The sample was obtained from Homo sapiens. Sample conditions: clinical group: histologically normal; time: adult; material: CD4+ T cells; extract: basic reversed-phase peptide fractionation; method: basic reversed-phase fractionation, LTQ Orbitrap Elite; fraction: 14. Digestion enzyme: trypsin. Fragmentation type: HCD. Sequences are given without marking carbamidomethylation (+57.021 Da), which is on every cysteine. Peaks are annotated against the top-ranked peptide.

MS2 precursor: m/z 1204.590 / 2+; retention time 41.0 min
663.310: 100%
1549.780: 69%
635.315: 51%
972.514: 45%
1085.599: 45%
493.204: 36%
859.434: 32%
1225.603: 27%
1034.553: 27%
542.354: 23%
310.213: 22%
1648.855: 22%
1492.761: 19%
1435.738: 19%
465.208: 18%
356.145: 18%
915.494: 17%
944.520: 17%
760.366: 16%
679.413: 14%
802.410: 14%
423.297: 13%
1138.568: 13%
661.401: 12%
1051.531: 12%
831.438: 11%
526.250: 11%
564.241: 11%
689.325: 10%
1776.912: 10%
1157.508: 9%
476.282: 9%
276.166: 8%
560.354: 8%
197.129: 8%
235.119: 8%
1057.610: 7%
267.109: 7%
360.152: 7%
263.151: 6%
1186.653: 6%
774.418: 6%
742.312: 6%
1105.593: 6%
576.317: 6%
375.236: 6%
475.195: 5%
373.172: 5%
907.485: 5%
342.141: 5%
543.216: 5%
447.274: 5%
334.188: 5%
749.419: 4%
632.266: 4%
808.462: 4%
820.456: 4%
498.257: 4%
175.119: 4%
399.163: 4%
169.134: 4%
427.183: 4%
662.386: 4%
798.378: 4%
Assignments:
  175.12 y1
  276.17 y2
  375.24 y3
  476.28 y4
  662.39 y6
  749.42 y7
  820.46 y8
  907.49 y9
  1051.53 y11
  1138.57 y12
  1225.60 y13
  1435.74 y15
  1492.76 y16
  1549.78 y17
  1648.86 y18
  1776.91 y19
  360.15 b4
  632.27 b8
  342.14 b4-H2O
  399.16 b5-H2O
  543.22 b7-H2O
  742.31 b9-H2O
Peptide: [Carbamyl]-ASASGSGAQVGGPISSGSSASSVTVTR
Probability: 99%
Formula: C95H162N32O41
Bonds covered: 17 of 26
Taxon: Homo sapiens
Neutral mass: 2407.165 Da
Residues the ladder does not order: A1-S4, G5-A8, P13-I14, G17-S18, S22-V23